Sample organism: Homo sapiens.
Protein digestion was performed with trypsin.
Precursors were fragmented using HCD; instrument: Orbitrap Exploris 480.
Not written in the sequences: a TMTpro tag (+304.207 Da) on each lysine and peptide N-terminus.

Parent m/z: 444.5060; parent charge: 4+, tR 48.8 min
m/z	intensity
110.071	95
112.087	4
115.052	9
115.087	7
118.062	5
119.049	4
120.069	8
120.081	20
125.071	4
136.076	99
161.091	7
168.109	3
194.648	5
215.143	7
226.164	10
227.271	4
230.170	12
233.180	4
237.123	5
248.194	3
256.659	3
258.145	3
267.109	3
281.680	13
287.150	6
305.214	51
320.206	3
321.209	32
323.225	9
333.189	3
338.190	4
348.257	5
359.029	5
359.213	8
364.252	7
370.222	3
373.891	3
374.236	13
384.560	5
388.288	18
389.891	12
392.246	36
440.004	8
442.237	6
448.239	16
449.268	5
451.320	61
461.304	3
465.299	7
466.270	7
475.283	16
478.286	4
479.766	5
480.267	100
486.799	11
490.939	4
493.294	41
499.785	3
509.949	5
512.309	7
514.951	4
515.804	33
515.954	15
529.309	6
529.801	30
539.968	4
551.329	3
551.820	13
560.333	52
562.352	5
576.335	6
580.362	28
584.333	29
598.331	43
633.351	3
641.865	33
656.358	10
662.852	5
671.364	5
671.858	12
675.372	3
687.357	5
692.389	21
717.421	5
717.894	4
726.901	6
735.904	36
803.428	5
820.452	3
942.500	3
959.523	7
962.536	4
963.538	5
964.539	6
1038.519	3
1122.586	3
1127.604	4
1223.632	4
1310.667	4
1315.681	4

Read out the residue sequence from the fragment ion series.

Charge 4+ and m/z 444.5060 put the neutral mass of the precursor at 1773.995 Da.

y series, reading in from the C-terminus, initial value water plus a proton (19.018):
y1 451.320: +432.302 = K(+304.21)
y2 580.362: +129.042 = E
y3 717.421: +137.059 = H
Delta mass, final y ion to intact peptide (MH+): 1057.58 = an open gap

The b-ion series, read from the N-terminus, with a start of 1.007 (one proton):
b1 392.246: +391.239 = S with the terminal +304.21
b2 493.294: +101.048 = T
b3 656.358: +163.064 = Y
b4 803.428: +147.070 = F
b5 959.523: +156.095 = R

From b 959.523, y 717.421 and the neutral mass: 99.07 = V

The matched peptide reads STYFRVHEK and has a calculated mass of 1774.002 Da.

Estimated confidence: very high, 99%
Assignments:
- 110.071: immonium H
- 112.087: immonium R-NH3
- 120.081: immonium F
- 136.076: immonium Y
- 226.164: y1++
- 267.109: internal HE
- 281.680: y2-H2O++
- 305.214: cleaved tag
- 359.213: y3++
- 364.252: a1
- 373.891: y6+++
- 392.246: b1
- 440.004: parent-H2O++++
- 442.237: b8+++
- 451.320: y1
- 465.299: a2
- 475.283: b2-H2O
- 478.286: y5-NH3++
- 480.267: b5++
- 486.799: y5++
- 493.294: b2
- 529.801: b6++
- 551.329: y6-H2O++
- 551.820: y6-NH3++
- 560.333: y6++
- 562.352: y2-H2O
- 580.362: y2
- 598.331: b7++
- 633.351: y7-NH3++
- 641.865: y7++
- 656.358: b3
- 662.852: b8++
- 692.389: y8++
- 717.421: y3
- 803.428: b4
- 942.500: b5-NH3
- 959.523: b5